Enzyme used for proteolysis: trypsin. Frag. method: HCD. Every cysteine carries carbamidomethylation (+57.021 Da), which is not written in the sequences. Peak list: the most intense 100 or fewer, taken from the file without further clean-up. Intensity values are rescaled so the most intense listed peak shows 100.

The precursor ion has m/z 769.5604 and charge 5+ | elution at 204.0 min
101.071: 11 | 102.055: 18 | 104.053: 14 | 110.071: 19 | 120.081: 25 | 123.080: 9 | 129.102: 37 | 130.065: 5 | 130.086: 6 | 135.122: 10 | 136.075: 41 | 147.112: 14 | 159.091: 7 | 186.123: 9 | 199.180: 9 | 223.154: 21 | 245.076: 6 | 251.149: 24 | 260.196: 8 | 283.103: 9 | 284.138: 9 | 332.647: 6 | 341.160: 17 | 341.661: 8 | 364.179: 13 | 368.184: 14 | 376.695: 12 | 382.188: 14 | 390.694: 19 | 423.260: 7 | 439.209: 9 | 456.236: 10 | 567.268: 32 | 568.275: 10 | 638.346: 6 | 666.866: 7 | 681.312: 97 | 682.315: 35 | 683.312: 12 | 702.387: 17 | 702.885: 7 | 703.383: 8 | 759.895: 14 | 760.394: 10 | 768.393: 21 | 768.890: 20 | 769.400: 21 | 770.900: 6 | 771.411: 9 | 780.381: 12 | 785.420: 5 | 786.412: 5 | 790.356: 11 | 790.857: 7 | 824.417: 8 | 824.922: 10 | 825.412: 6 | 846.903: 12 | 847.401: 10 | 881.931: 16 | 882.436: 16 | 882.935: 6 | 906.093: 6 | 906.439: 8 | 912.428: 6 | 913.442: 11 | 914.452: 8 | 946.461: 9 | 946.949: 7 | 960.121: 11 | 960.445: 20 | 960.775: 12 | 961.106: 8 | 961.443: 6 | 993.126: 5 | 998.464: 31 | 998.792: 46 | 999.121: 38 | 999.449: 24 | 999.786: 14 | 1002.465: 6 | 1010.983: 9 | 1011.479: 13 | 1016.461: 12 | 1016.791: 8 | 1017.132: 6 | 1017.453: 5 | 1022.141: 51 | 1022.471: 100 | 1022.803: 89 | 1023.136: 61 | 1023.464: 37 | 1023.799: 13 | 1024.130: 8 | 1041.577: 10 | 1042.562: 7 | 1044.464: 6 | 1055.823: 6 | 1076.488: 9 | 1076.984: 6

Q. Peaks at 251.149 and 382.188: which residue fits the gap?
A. Delta = 131.039; match: methionine (M) (residue mass 131.040).

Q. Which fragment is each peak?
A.
1022.471,y24+++ isotope
681.312,b6+
1022.803,y24+++ 2nd isotope
1023.136,y24+++ 3rd isotope
1022.141,y24+++
998.792,y23+++ isotope
136.075,Y immonium
999.121,y23+++ 2nd isotope
129.102,y1-H2O+
682.315,b6+ isotope
567.268,b5+
998.464,y23+++
120.081,F immonium
999.449,y23+++ 3rd isotope
251.149,b2+
223.154,a2+
390.694,b7++
110.071,H immonium
102.055,E immonium
702.387,y11++
341.160,b6++
881.931,y14++
882.436,y14++ isotope
104.053,M immonium
759.895,y12++
382.188,b3+
147.112,y1+
1011.479,y16++ isotope
364.179,b3-H2O+
846.903,b14++
780.381,b7+
683.312,b6+ 2nd isotope
790.356,b13++
101.071,Q immonium
960.121,y22+++
760.394,y12++ isotope
1041.577,y8+
847.401,b14++ isotope
824.922,y13++ isotope
568.275,b5+ isotope
946.461,y15++
439.209,b4+
1076.488,y17++
1010.983,y16++
284.138,b5++
824.417,y13++
703.383,y11++ 2nd isotope
260.196,y2+
341.661,b6++ isotope
790.857,b13++ isotope
666.866,y10++
702.885,y11++ isotope
423.260,y3+
1002.465,y16-NH3++
638.346,y5+
130.086,y1-NH3+
912.428,b15++
882.935,y14++ 2nd isotope
245.076,int. ED
332.647,b6-NH3++
1076.984,y17++ isotope
785.420,y6+

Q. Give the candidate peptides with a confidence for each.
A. HIMGQNVADYMRYLMEEDEDAYKKQFSQYIK (99%)

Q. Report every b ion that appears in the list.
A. b2, b3, b4, b5, b6, b7, b13, b14 and b15.

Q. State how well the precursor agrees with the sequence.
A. Calc. m/z 769.5621, error -2.2 ppm.

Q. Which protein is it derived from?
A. Large ribosomal subunit protein uL18 (RPL5, P46777), residues 198 to 228.

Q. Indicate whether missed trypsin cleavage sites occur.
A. Cleavage did not occur after R12, K23 and K24; the total is 3.